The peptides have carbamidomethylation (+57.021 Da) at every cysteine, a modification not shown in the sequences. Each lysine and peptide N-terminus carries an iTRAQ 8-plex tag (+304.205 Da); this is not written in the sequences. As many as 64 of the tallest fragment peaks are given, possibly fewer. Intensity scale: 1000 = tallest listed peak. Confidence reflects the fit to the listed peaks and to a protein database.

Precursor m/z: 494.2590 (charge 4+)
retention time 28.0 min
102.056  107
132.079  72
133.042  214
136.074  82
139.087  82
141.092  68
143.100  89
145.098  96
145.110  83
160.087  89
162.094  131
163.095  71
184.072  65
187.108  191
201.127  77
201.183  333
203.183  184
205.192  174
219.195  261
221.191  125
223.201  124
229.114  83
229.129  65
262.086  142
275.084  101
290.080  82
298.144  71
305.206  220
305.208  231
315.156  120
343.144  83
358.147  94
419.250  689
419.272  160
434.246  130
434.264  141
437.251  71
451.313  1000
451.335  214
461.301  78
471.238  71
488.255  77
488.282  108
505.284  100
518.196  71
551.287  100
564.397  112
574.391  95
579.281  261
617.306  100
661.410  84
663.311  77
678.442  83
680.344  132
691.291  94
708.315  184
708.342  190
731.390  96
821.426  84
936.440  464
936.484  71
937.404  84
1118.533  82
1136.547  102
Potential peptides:
1) NCELDVTCNIK (prob. 99%)
Molecular formula: C68[13C]14H140N22[15N]2O27S2
Monoisotopic mass: 1973.0172 Da
Mass error: -5.2 ppm
Matched intensity: 42%
Cleavages seen: 9 of 10
Taxon: Felis catus
Observed mass: 1973.007 Da
Peak labels:
- y1, 451.313
- y2, 564.397
- y3, 678.442
- b1, 419.250
- b2, 579.281
- b3, 708.342
- b4, 821.426
- b5, 936.440
- b7, 1136.547
- y3-NH3, 661.410
- b3-NH3, 691.291
- b7-H2O, 1118.533
- a2, 551.287
- a3, 680.344
- imm. C(cam), 133.042
- whole tag, 305.208

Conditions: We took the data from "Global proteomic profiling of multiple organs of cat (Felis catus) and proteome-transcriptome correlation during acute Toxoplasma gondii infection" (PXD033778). The sample analysed here came from Felis catus. Sample details: time: 7 days post-infection. The sample was digested using trypsin. Spectra were acquired on TripleTOF 5600.